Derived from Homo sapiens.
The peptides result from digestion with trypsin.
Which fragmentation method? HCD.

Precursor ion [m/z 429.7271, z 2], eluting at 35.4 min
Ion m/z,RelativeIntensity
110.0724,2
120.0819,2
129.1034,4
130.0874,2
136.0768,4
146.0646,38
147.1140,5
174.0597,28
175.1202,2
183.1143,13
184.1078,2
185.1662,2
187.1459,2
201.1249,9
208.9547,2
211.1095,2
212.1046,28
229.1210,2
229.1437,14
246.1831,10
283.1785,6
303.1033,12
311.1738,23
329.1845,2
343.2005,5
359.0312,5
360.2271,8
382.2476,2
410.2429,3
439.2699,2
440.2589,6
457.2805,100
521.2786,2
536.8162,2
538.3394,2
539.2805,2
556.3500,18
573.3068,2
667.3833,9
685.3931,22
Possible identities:
1. [+42.0106]-MEVPNVK - high
Mods: acetylation on the N-terminus
Calculated monoisotopic mass: 857.4317 Da
Mass error: +9.3 ppm
Intensity explained: 85%
Bonds covered: 6 of 6
Protein: Kelch domain-containing protein 8A (KLHDC8A, Q8IYD2)
Residues: 1-7
Protein's organism: Homo sapiens
Order not shown by the fragments: none
Fragment annotation: 129.1034 [y1-18] | 130.0874 [y1-17] | 146.0646 [a1] | 147.1140 [y1] | 174.0597 [b1] | 184.1078 [PN-28 internal] | 201.1249 [EV-28 internal] | 211.1095 [EV-18 internal] | 212.1046 [PN internal] | 229.1210 [EV internal] | 229.1437 [y4(2+)] | 246.1831 [y2] | 303.1033 [b2] | 311.1738 [VPN internal] | 343.2005 [y6(2+)] | 360.2271 [y3] | 410.2429 [VPNV internal] | 439.2699 [y4-18] | 457.2805 [y4] | 556.3500 [y5] | 667.3833 [y6-18] | 685.3931 [y6]